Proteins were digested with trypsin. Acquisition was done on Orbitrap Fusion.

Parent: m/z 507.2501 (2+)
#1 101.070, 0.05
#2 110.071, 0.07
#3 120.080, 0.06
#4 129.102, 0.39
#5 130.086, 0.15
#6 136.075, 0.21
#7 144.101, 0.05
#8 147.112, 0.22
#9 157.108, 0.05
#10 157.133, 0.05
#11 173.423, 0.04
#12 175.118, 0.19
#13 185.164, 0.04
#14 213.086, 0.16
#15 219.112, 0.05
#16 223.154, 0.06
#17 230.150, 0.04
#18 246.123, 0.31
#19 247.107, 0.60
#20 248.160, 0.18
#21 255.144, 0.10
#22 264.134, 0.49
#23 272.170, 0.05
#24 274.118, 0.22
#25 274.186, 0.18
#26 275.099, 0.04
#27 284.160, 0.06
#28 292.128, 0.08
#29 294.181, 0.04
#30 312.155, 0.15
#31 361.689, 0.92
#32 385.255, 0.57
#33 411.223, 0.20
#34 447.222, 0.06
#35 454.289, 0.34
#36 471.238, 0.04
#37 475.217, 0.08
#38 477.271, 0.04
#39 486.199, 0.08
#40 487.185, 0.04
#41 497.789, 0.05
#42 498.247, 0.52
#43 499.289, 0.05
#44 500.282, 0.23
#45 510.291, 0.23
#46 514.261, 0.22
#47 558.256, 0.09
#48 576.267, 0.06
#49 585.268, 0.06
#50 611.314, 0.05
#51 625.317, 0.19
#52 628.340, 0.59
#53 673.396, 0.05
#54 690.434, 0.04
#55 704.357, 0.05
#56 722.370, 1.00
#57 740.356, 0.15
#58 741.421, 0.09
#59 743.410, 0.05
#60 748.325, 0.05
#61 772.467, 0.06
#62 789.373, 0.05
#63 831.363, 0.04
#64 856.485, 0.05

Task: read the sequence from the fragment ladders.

The precursor, m/z 507.2501 with charge state 2+, has neutral mass 1012.486 Da.

y series, C-terminal residue first, counted from water plus a proton (19.018):
y1 147.112: +128.094 = K
y2 248.160: +101.048 = T
y3 411.223: +163.063 = Y
y4 510.291: +99.068 = V
y5 625.317: +115.026 = D
y6 722.370: +97.053 = P
End of the y ladder to MH+: 291.12 = a gap that fits Q + Y (order open)

Partial sequence: [291.12]PDVYTK.

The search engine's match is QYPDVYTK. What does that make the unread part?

291.12 Da is QY, whose residues add up to 291.122.
The peptide's calculated mass is 1012.487 Da.

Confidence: almost certain
Ion assignments:
  722.370 y6
  361.689 y6^2+
  498.247 precursor-H2O^2+
  264.134 a2
  129.102 y1-H2O
  510.291 y4
  147.112 y1
  274.118 b2-H2O
  136.075 imm. Y
  411.223 y3
  625.317 y5
  248.160 y2
  213.086 int. PD
  130.086 y1-NH3
  312.155 int. PDV
  292.128 b2
  486.199 b4-H2O
  475.217 int. YPDV
  585.268 b5-H2O
  576.267 int. PDVYT
  101.070 a1
  748.325 b6-H2O
  704.357 y6-H2O
  487.185 b4-NH3
  275.099 b2-NH3
  230.150 y2-H2O